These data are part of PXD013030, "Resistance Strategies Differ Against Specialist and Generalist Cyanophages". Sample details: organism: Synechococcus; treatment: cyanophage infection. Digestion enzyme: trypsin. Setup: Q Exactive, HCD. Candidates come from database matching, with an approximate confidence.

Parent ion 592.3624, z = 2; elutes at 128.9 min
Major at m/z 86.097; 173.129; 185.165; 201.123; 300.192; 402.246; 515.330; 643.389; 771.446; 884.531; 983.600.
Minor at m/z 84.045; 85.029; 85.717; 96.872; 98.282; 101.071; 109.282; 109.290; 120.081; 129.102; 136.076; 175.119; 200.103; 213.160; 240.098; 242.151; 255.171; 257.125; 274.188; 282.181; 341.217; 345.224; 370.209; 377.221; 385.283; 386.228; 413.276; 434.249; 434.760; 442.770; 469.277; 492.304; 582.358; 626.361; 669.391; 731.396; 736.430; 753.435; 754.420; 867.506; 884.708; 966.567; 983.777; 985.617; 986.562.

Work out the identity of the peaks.
175.119,y1
274.188,y2
345.224,y3
402.246,y4
515.330,y5
643.389,y6
771.446,y7
386.228,y7^2+
884.531,y8
442.770,y8^2+
983.600,y9
492.304,y9^2+
201.123,b2
300.192,b3
413.276,b4
669.391,b6
626.361,y6-NH3
754.420,y7-NH3
867.506,y8-NH3
966.567,y9-NH3
282.181,b3-H2O
173.129,a2
385.283,a4
185.165,int VI-CO
213.160,int VI
242.151,int IQ
257.125,int QQ
341.217,int VIQ
370.209,int IQQ
469.277,int VIQQ
84.045,imm Q-NH3
86.097,imm L/I
101.071,imm Q

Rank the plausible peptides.
TVVIQQLGAVR
Confidence: 0.99
Other candidates: none